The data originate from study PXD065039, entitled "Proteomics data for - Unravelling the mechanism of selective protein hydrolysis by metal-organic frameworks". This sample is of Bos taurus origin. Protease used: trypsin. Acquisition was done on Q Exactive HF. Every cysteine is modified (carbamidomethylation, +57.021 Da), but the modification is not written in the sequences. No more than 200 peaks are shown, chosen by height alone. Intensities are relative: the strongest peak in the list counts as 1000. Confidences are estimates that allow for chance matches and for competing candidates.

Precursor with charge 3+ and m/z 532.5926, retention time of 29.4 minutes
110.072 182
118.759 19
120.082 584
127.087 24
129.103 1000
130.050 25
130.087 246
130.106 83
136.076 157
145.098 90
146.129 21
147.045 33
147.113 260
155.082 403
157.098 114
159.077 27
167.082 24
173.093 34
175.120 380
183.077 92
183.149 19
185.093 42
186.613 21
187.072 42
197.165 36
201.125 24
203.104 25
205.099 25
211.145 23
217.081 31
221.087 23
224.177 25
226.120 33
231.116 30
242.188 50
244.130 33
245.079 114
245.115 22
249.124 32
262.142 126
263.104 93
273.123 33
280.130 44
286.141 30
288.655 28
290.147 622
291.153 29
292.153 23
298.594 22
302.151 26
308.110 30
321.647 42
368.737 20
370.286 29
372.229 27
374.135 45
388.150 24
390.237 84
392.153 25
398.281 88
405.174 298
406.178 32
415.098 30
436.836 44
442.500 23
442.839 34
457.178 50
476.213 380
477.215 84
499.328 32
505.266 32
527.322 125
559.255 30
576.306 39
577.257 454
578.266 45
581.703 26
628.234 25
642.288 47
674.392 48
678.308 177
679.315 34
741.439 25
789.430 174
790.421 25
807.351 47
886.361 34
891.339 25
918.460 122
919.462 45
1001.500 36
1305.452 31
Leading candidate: KLGVEFDETTADDR
Confidence: 99%
Mods: none
Formula: C67H106N18O27
Monoisotopic mass: 1594.7475 Da
Precursor mass error: +5.3 ppm
Explained intensity: 70%
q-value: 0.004
Neutral mass: 1594.756 Da
Cleavage: one end was not made by the enzyme
Order not fixed by the main ion series: K1-L2, G3-V4
Peak assignments:
* 175.120 = y1
* 290.147 = y2
* 405.174 = y3
* 476.213 = y4
* 577.257 = y5
* 678.308 = y6
* 807.351 = y7
* 242.188 = b2
* 398.281 = b4
* 527.322 = b5
* 674.392 = b6
* 918.460 = b8
* 273.123 = y2-NH3
* 388.150 = y3-NH3
* 559.255 = y5-H2O
* 280.130 = y5-H2O^2+
* 224.177 = b2-H2O
* 1001.500 = b9-H2O
* 370.286 = a4
* 499.328 = a5
* 129.103 = internal GV-CO
* 145.098 = internal TA-CO
* 155.082 = internal TA-H2O
* 157.098 = internal GV
* 159.077 = internal AD-CO
* 173.093 = internal TA
* 185.093 = internal TT-H2O
* 187.072 = internal AD
* 203.104 = internal TT
* 217.081 = internal DE-CO
* 245.079 = internal DE
* 263.104 = internal FD
* 286.141 = internal GVE
* 120.082 = Imm-F
* 130.106 = internal GV-CO isotope
* 291.153 = y2 isotope
* 406.178 = y3 isotope
* 477.215 = y4 isotope
* 578.266 = y5 isotope
* 679.315 = y6 isotope
* 919.462 = b8 isotope